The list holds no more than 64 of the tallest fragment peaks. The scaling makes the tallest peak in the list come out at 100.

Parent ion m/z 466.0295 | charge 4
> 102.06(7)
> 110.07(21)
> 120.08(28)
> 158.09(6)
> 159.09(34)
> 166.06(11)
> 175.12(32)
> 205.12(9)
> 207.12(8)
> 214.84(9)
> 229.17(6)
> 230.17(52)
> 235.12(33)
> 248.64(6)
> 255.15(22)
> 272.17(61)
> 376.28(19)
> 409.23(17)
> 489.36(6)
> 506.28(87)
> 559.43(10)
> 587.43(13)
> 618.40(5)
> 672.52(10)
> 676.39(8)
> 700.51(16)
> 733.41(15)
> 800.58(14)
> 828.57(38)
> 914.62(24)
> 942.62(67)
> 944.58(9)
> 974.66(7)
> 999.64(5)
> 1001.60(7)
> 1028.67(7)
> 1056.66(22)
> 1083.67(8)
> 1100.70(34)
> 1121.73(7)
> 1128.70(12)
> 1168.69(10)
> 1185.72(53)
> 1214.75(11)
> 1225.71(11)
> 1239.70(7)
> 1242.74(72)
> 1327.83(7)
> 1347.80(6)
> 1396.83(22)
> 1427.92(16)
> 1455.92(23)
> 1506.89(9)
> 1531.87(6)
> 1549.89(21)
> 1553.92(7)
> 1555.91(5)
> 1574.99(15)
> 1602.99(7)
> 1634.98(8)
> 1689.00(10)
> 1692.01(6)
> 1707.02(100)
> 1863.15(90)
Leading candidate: (tmt)-K(tmt)LQNWGGLPHPR (99%)
Modifications: a TMT 6/10/11-plex tag on the N-terminus and a TMT 6/10/11-plex tag on K1
Calculated mass: 1860.0888 Da
Precursor error: +0.0 ppm
Intensity explained: 60%
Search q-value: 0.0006
Measured neutral mass: 1860.089 Da
Order not shown by the fragments: none
Explained peaks: 506.28 (y4), 1242.74 (b7), 942.62 (b4), 272.17 (y2), 1185.72 (b6), 230.17 (whole tag), 828.57 (b3), 1100.70 (a5), 159.09 (imm. W), 235.12 (internal PH), 175.12 (y1), 914.62 (a4), 255.15 (y2-NH3), 110.07 (imm. H), 409.23 (y3), 700.51 (b2), 733.41 (y7), 800.58 (a3), 587.43 (b1), 1128.70 (b5), 1225.71 (b7-NH3), 1214.75 (a7), 559.43 (a1), 1168.69 (b6-NH3), 672.52 (a2), 205.12 (y3 2+), 676.39 (y6), 207.12 (internal PH-CO), 158.09 (y1-NH3)

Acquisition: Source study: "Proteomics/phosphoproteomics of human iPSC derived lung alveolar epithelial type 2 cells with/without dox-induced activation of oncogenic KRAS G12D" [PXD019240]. The sample under study is from Homo sapiens. Recorded for this sample: strain: iPSC line with NKX2-1 GFP and SFTPC tdTomato reporters; material: iPSC-derived alveolar epithelial type 2 cells; genotype: doxycycline-inducible KRAS G12D in AAVS1; extract: whole proteome; tmt mix: doxycycline vs vehicle. Proteins were subjected to digestion with trypsin. The data come from Q Exactive HF-X. The software merged each recognised isotope cluster into one peak at charge 1.